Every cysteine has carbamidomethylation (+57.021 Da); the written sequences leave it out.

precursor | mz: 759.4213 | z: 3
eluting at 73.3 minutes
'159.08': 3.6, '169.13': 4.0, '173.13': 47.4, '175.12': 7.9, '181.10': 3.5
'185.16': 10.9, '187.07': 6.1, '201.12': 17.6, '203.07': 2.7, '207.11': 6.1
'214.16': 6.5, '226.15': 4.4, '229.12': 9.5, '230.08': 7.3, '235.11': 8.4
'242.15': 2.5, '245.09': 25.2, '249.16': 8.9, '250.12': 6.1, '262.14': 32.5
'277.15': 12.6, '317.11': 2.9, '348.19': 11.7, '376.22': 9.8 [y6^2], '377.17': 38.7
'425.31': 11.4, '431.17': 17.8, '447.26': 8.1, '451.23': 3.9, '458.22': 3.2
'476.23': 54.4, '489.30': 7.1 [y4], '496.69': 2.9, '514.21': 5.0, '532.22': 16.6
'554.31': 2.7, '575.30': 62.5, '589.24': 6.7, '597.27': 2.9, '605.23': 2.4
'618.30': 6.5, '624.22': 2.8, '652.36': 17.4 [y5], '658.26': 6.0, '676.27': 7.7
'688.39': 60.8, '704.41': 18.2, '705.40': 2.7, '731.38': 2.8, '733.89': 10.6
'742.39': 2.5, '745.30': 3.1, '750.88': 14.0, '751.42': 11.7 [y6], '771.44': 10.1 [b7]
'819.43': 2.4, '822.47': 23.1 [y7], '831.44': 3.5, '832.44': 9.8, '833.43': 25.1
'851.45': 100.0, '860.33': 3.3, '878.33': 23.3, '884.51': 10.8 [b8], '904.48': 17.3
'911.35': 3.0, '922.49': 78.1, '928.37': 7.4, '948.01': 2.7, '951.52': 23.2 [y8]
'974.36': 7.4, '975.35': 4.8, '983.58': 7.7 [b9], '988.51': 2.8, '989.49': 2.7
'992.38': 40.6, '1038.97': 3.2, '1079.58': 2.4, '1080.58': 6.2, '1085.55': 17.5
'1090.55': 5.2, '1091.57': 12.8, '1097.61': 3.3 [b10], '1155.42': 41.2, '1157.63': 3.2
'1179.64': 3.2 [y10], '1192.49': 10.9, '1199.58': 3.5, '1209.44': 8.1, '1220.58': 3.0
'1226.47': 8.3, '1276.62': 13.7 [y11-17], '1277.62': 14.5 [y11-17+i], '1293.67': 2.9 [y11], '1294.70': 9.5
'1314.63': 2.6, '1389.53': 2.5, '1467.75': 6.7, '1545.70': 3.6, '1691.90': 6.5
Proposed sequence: KKSEANILVNDLEAVYTQLK
Confidence: 90%
Competing matches: none in contention
Modifications: none
Molecular formula: C101H170N26O33
Error: -0.1 ppm
Bonds covered: 9 of 19
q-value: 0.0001
Precursor neutral mass: 2275.242 Da
Order not fixed by the main ion series: K1-I7, D11-L12, T17-K20
Another precursor seems to contribute: SIPM(ox)WTGSSDNYAYLVVDDK [z=3] - 201.12 [b2], 262.14 [y2], 377.17 [y3], 476.23 [y4], 575.30 [y5], 688.39 [y6], 851.45 [y7], 922.49 [y8], 1085.55 [y9], 1192.49 [b11], 1545.70 [y14]

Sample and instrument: The material is from Sordaria macrospora. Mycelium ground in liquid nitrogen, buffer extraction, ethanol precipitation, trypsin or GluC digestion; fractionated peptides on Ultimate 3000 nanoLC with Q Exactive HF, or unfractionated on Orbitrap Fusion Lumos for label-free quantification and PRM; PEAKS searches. Sample conditions: strain: R19027 (wild type); genotype: wild type; genome: PRJNA391581; material: mycelium; time: 7 days; medium: BMM liquid medium; method: trypsin digestion, pH 8. Digest: trypsin.